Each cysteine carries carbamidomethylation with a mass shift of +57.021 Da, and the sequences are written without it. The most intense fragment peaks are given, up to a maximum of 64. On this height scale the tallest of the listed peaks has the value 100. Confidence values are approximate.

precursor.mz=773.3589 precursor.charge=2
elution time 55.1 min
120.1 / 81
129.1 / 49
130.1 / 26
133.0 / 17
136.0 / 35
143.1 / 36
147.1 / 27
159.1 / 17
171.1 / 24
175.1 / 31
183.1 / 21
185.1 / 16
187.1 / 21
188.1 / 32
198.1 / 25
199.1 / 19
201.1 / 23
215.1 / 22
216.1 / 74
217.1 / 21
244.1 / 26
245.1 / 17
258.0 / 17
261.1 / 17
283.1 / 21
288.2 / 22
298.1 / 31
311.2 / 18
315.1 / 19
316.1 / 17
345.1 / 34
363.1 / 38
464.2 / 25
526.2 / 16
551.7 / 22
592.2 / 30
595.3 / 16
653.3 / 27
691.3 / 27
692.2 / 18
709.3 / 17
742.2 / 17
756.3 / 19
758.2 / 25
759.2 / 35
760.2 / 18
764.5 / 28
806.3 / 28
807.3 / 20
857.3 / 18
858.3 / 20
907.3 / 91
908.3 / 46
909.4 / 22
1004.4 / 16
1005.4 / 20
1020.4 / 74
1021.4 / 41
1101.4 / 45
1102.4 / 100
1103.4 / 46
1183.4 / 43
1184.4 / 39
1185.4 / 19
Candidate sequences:
  NTFYITDVQDSDK 0.99
Monoisotopic mass: 1544.6995 Da
Precursor mass error: +2.4 ppm
Matched intensity: 47%
Species: Exaiptasia diaphana
Neutral mass: 1544.703 Da
Stretches of unproven order: N1-T2, D10-D12
Assigned peaks: 147.1 is y1 | 464.2 is y4 | 592.2 is y5 | 691.3 is y6 | 806.3 is y7 | 907.3 is y8 | 1020.4 is y9 | 1183.4 is y10 | 216.1 is b2 | 363.1 is b3 | 526.2 is b4 | 129.1 is y1-H2O | 244.1 is y2-H2O | 198.1 is b2-H2O | 345.1 is b3-H2O | 188.1 is a2 | 764.5 is prec-H2O(2+) | 120.1 is imm F | 136.0 is imm Y | 908.3 is y8 iso1 | 1021.4 is y9 iso1 | 1184.4 is y10 iso1

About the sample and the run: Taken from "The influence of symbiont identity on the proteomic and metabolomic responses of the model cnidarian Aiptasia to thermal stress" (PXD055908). Sampled organism(s): Exaiptasia diaphana. The sample: material: host tissue fraction (symbionts removed). The proteins had been digested by trypsin. The instrument was Orbitrap Fusion Lumos, and the fragmentation method was HCD. Expect fragment mass errors of up to 0.5 m/z.